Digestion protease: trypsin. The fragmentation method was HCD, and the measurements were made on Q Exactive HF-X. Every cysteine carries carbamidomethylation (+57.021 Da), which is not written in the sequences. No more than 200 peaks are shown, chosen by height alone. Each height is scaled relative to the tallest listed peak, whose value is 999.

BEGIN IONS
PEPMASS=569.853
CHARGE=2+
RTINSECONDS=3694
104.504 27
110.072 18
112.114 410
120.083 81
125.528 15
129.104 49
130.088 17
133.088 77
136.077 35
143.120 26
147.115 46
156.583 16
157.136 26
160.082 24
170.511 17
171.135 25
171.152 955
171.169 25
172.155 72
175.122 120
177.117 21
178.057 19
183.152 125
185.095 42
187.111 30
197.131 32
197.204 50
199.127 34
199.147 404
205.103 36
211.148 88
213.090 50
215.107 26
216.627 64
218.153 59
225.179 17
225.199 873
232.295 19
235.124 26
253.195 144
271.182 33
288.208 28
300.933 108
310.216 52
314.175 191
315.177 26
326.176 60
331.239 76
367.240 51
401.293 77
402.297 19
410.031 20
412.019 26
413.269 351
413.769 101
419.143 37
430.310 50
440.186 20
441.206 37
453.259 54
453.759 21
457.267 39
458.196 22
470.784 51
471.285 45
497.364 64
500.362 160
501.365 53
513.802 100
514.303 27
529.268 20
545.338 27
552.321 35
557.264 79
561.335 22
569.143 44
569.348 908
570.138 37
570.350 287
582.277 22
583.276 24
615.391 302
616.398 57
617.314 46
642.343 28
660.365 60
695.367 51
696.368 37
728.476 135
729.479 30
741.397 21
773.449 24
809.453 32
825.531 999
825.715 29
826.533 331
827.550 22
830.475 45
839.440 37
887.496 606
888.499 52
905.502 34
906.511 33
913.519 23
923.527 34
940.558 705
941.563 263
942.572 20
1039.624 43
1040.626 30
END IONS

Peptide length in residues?
Peptide length = 10 residues.

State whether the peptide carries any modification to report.
Modifications to report: none.

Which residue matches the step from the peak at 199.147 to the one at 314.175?
The match is aspartate (D): gap 115.028, residue mass 115.027.

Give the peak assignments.
171.15 = a2 | 172.16 = a2 isotope | 175.12 = y1 | 183.15 = int PL-CO | 185.10 = int DP-CO | 187.11 = int VD-CO | 199.15 = b2 | 211.15 = int PL | 213.09 = int DP | 215.11 = int VD | 271.18 = y2-NH3 | 288.21 = y2 | 314.18 = b3 | 315.18 = b3 isotope | 326.18 = int DPL | 401.29 = y3 | 402.30 = y3 isotope | 413.27 = y7++ | 413.77 = y7++ isotope | 441.21 = int DPLD | 470.78 = y8++ | 471.29 = y8++ isotope | 500.36 = y4 | 501.37 = y4 isotope | 561.34 = precursor-NH3++ | 615.39 = y5 | 616.40 = y5 isotope | 728.48 = y6 | 729.48 = y6 isotope | 825.53 = y7 | 826.53 = y7 isotope | 923.53 = y8-NH3 | 940.56 = y8 | 941.56 = y8 isotope | 942.57 = y8 2nd isotope | 1039.62 = y9 | 1040.63 = y9 isotope

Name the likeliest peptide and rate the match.
1. VVDPLDVLIR 99%